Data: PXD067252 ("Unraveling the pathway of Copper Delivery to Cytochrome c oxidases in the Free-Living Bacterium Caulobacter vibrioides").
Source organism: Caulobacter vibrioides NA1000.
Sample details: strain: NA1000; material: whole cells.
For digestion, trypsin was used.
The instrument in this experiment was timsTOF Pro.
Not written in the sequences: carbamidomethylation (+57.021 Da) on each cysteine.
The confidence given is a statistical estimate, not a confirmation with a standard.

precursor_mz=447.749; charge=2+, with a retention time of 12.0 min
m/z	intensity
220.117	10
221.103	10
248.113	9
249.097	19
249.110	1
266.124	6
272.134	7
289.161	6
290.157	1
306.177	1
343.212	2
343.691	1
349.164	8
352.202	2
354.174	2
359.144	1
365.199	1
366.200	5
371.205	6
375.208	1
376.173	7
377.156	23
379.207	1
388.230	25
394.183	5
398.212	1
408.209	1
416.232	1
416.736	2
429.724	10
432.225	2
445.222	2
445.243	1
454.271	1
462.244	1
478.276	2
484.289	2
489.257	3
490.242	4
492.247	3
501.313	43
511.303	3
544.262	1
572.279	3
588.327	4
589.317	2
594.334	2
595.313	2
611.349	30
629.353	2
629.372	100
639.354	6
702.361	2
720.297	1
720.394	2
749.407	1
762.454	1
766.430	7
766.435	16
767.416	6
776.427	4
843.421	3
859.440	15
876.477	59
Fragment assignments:
248.113: b2-18
249.097: b2-17
266.124: b2
272.134: y2-17
289.161: y2
371.205: y3-17
375.208: y6-17^2
376.173: b3-18
377.156: b3-17
379.207: internal HQL
388.230: y3
394.183: b3
478.276: internal HQLV
484.289: y4-17
489.257: b4-18
490.242: b4-17
501.313: y4
588.327: b5-18
629.372: y5
702.361: b6-18
749.407: y6-17
766.430: y6
Best hit: QHQLVNR (prob. 99%)
Mods: none
Monoisotopic mass: 893.4831 Da
Share of listed intensity explained: 55%
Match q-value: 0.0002
From protein: BolA-related transcriptional regulator (CCNA_02589, A0A0H3CCI0)
Position in protein: 50-56
Taxon: Caulobacter vibrioides
Measured neutral mass: 893.483 Da
Order not shown by the fragments: N6-R7